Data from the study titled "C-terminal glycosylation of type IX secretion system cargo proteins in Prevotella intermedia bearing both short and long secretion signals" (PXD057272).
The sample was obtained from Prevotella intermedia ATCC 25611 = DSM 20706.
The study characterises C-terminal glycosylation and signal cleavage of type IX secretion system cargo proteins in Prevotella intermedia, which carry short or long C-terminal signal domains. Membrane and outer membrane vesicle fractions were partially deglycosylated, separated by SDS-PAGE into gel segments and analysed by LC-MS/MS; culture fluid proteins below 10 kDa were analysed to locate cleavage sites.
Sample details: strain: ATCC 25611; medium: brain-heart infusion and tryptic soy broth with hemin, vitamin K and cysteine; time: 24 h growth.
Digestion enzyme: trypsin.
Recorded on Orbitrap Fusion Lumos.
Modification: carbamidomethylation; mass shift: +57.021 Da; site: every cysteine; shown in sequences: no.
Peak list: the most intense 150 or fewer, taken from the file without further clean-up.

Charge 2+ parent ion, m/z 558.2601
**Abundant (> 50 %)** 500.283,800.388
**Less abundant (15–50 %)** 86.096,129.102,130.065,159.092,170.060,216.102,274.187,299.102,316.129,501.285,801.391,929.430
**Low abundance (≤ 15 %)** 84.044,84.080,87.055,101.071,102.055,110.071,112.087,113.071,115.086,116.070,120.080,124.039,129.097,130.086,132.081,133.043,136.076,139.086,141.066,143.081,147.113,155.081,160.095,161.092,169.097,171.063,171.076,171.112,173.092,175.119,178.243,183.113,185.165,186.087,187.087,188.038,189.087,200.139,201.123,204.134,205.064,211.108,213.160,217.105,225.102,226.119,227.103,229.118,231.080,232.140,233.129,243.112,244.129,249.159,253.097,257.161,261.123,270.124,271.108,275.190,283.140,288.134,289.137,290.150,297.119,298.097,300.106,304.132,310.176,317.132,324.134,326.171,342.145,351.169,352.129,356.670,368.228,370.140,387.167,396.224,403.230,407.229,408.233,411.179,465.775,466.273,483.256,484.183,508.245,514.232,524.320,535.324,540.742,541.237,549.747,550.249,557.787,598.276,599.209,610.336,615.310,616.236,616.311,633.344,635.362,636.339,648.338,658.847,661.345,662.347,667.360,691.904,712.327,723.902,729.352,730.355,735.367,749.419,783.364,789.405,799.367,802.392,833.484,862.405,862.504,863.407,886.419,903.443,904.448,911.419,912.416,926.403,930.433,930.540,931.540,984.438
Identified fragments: 500.283 -> y4, 800.388 -> y7, 159.092 -> imm(W), 929.430 -> y8, 274.187 -> y2, 501.285 -> y4 isotope, 316.129 -> b2, 801.391 -> y7 isotope, 729.352 -> y6, 175.119 -> y1, 288.134 -> a2, 930.433 -> y8 isotope, 911.419 -> y8-H2O, 615.310 -> y5, 483.256 -> y4-NH3, 160.095 -> imm(W) isotope, 730.355 -> y6 isotope, 912.416 -> y8-H2O isotope, 387.167 -> b3, 599.209 -> b5-NH3, 712.327 -> y6-NH3, 102.055 -> imm(E), 227.103 -> PE internal, 275.190 -> y2 isotope, 549.747 -> prec-NH3 2+, 783.364 -> y7-NH3, 317.132 -> b2 isotope, 616.311 -> y5 isotope, 484.183 -> b4-NH3, 289.137 -> a2 isotope, 186.087 -> AN internal, 802.392 -> y7 2nd isotope, 403.230 -> y3, 356.670 -> y6-NH3 2+, 87.055 -> imm(N), 550.249 -> prec-NH3 2+ isotope, 257.161 -> y2-NH3, 84.044 -> imm(E-H2O), 326.171 -> PEV internal, 112.087 -> imm(R-NH3), 616.236 -> b5
Likeliest peptide: WEANDPEVR - 0.99
Modified residues: none
Molecular formula: C48H70N14O17
Monoisotopic mass: 1114.5043 Da
Precursor error: +1.2 ppm
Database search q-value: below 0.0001
Protein match: Arginine--tRNA ligase (argS, A0A2G8I9R8)
Position in protein: 323-331
Organism: Prevotella intermedia
Observed mass: 1114.506 Da
Residues the ladder does not order: none
Looks chimeric with: EVLNNDKLIKDM(ox)VK [z=3] - 147.113 -> y1, 229.118 -> b2, 508.245 -> y4, 636.339 -> y5, 749.419 -> y6, 862.504 -> y7